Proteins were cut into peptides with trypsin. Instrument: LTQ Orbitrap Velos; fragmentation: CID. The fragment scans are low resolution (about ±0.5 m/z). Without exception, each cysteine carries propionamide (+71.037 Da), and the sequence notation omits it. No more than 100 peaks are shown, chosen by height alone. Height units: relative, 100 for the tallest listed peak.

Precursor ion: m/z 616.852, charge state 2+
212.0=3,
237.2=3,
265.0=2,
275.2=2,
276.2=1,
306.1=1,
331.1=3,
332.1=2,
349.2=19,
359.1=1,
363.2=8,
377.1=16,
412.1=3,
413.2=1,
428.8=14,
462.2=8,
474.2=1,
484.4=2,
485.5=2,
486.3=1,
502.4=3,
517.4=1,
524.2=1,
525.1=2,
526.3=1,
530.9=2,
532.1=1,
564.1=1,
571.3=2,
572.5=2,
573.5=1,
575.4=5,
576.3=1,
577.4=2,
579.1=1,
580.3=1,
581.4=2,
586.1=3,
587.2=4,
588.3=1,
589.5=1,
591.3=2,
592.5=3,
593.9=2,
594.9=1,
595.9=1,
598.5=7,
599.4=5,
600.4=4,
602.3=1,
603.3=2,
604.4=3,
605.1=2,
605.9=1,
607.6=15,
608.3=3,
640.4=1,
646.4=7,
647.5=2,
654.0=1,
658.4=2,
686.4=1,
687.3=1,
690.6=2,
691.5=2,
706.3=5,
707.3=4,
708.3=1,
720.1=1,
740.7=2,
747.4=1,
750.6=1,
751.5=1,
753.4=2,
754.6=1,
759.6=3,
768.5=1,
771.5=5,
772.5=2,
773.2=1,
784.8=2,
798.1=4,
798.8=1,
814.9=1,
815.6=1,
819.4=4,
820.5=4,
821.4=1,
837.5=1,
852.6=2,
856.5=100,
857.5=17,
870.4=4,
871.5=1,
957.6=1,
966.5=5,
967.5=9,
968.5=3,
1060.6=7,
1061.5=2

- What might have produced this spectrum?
  ATGFPIALVSTR - confident, 99%

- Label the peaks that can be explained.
  856.5 y8+
349.2 a4+
857.5 y8+ 13C
377.1 b4+
607.6 prec-H2O++
428.8 y8++
462.2 y4+
363.2 y3+
1060.6 y10+
646.4 y6+
575.4 y5+
771.5 b8+
870.4 b9+
587.2 b6+
502.4 y9++
212.0 b3-H2O+
581.4 y11++
530.9 y10++
753.4 b8-H2O+
772.5 b8+ 13C
647.5 y6+ 13C
1061.5 y10+ 13C
754.6 b8-H2O+ 13C
588.3 b6+ 13C
871.5 b9+ 13C
576.3 y5+ 13C

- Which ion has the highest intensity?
  m/z 856.5 corresponds to y8+, i.e. the last 8 residues (PIALVSTR), charge 1+.